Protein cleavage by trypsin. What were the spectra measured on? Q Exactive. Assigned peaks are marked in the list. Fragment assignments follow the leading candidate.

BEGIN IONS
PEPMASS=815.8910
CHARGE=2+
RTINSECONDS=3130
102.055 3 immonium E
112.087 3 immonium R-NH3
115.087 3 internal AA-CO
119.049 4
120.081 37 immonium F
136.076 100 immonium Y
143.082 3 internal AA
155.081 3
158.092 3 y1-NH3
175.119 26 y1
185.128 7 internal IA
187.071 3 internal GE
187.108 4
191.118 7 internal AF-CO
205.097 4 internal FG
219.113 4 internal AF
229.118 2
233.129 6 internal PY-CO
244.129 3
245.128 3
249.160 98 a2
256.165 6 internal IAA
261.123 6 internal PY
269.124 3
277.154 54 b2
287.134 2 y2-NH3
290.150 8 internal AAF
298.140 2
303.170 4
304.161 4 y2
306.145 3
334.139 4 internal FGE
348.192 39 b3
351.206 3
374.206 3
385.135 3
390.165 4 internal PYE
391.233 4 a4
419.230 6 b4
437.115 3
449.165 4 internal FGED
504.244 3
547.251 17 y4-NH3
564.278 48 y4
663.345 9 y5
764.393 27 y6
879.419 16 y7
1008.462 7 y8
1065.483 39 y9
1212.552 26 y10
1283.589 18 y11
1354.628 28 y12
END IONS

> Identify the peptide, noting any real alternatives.
YIAAFGEDTVPYER
Certainty: confident, 99%

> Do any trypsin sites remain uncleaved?
No missed sites.

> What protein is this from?
Phycobiliprotein ApcE (apcE, P28035, Synechococcus sp.), residues 651 to 664.